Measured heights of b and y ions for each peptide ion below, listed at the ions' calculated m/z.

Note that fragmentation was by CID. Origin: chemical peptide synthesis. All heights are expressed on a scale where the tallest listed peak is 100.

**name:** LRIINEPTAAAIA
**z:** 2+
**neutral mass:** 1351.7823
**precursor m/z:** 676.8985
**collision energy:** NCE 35
MZ, Abundance %, Annotation
496.361, 2, b4
540.314, 6, b10^2
575.833, 40, b11^2
610.404, 6, b5
614.351, 5, y7
632.375, 100, b12^2
739.446, 5, b6
937.547, 1, b8
1008.584, 3, b9
1079.621, 4, b10
1150.658, 16, b11
END

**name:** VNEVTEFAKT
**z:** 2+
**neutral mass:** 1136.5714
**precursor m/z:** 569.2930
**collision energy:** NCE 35
MZ, Abundance %, Annotation
214.119, 20, b2
248.160, 13, y2
343.161, 33, b3
442.230, 33, b4
466.266, 27, y4
509.764, 67, b9^2
519.759, 40, y9^2
543.277, 40, b5
595.309, 20, y5
672.320, 27, b6
696.356, 93, y6
795.425, 100, y7
819.388, 13, b7
890.425, 53, b8
924.467, 67, y8
1018.520, 27, b9
1038.510, 7, y9
END

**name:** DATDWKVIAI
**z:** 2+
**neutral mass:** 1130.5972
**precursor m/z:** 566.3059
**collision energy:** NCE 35
MZ, Abundance %, Annotation
187.071, 4, b2
203.139, 38, y2
288.119, 10, b3
316.223, 8, y3
403.146, 12, b4
415.292, 4, y4
465.240, 12, b8^2
473.274, 26, y8^2
500.759, 100, b9^2
508.792, 6, y9^2
543.386, 38, y5
589.225, 18, b5
717.320, 4, b6
729.466, 20, y6
816.389, 18, b7
844.493, 16, y7
929.473, 100, b8
945.540, 14, y8
1000.510, 64, b9
END

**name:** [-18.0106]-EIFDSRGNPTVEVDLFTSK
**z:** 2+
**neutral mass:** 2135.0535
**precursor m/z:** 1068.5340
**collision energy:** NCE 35
MZ, Abundance %, Annotation
335.193, 5, y3
482.261, 11, y4
487.219, 2, b4
519.279, 8, y9^2
550.262, 2, b10^2
569.803, 5, y10^2
574.251, 1, b5
595.345, 27, y5
599.796, 2, b11^2
618.330, 3, y11^2
664.318, 3, b12^2
710.372, 13, y6
713.852, 4, b13^2
730.352, 6, b6
771.365, 1, b14^2
781.912, 2, y14^2
787.373, 2, b7
809.440, 14, y7
825.428, 100, y15^2
827.907, 5, b15^2
882.942, 5, y16^2
901.416, 36, b8
938.483, 63, y8
951.965, 3, b17^2
956.476, 7, y17^2
995.481, 2, b18^2
998.469, 3, b9
1013.018, 6, y18^2
1037.551, 17, y9
1099.517, 8, b10
1138.599, 2, y10
1198.585, 29, b11
1235.652, 12, y11
1327.628, 22, b12
1349.695, 1, y12
1406.716, 4, y13
1426.696, 14, b13
1541.723, 43, b14
1654.807, 11, b15
1801.875, 9, b16
1902.923, 2, b17
1989.955, 1, b18
END

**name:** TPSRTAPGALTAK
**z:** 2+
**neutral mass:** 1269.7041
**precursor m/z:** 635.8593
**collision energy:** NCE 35
MZ, Abundance %, Annotation
218.150, 3, y2
319.198, 4, y3
420.222, 2, b9^2
432.282, 3, y4
442.241, 1, b4
476.764, 3, b10^2
503.319, 2, y5
527.288, 5, b11^2
536.809, 2, y11^2
543.289, 1, b5
562.807, 2, b12^2
585.336, 3, y12^2
614.326, 100, b6
657.393, 8, y7
728.430, 2, y8
768.400, 1, b8
829.478, 3, y9
839.437, 7, b9
952.521, 10, b10
1053.569, 7, b11
1124.606, 10, b12
END